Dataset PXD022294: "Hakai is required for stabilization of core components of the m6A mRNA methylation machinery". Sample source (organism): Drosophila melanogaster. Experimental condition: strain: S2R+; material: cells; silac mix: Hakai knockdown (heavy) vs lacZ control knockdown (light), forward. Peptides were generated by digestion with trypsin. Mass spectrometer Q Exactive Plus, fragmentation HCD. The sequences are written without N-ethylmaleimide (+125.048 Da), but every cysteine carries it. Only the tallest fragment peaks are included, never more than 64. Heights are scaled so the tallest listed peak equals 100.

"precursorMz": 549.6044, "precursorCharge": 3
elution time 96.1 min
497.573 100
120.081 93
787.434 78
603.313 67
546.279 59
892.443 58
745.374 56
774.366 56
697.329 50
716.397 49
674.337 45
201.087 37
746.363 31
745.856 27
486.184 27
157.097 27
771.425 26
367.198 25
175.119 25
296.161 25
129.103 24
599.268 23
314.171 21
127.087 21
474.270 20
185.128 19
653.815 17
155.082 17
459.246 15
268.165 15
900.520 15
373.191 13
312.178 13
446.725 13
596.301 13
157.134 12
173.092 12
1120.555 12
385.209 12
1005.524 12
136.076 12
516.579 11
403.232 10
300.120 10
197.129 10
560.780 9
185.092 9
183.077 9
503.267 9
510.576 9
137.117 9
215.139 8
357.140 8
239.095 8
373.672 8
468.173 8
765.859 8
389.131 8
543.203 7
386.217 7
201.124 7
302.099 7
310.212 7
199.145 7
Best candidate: VGPSDADIFAQSFHR
Conf.: 99%
Modifications: none
Chemical formula: C73H107N21O23
Monoisotopic mass: 1645.7849 Da
Bonds covered: 14 of 14
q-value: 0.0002
From protein: LD27564p (Dmel\CG9986, Q9VAU6)
Protein positions: 120-134
Protein's organism: Drosophila melanogaster
Residues whose order the peaks leave open: none
Peak labels:
497.573 100 [y13³⁺]
120.081 93 [imm. F]
787.434 78 [?]
603.313 67 [?]
546.279 59 [y4]
892.443 58 [y7]
745.374 56 [y6]
774.366 56 [y14²⁺]
697.329 50 [y12²⁺]
716.397 49 [?]
674.337 45 [y5]
201.087 37 [?]
746.363 31 [y13²⁺+i]
745.856 27 [y13²⁺]
486.184 27 [int(PSDAD)]
157.097 27 [b2]
771.425 26 [?]
367.198 25 [?]
175.119 25 [y1]
296.161 25 [?]
129.103 24 [a2]
599.268 23 [int(PSDADI)]
314.171 21 [?]
127.087 21 [int(GP-CO)]
474.270 20 [?]
185.128 19 [?]
653.815 17 [y11²⁺]
155.082 17 [int(GP)]
459.246 15 [y3]
268.165 15 [?]
900.520 15 [?]
373.191 13 [y6²⁺]
312.178 13 [y2]
446.725 13 [y7²⁺]
596.301 13 [y10²⁺]
157.134 12 [?]
173.092 12 [?]
1120.555 12 [y9]
385.209 12 [?]
1005.524 12 [y8]
136.076 12 [?]
516.579 11 [y14³⁺]
403.232 10 [?]
300.120 10 [int(PSD)]
197.129 10 [?]
560.780 9 [y9²⁺]
185.092 9 [int(PS)]
183.077 9 [?]
503.267 9 [y8²⁺]
510.576 9 [?]
137.117 9 [?]
215.139 8 [?]
357.140 8 [int(GPSD)]
239.095 8 [?]
373.672 8 [?]
468.173 8 [?]
765.859 8 [y14-NH3²⁺]
389.131 8 [int(SDAD)]
543.203 7 [?]
386.217 7 [?]
201.124 7 [?]
302.099 7 [int(DAD)]
310.212 7 [?]
199.145 7 [?]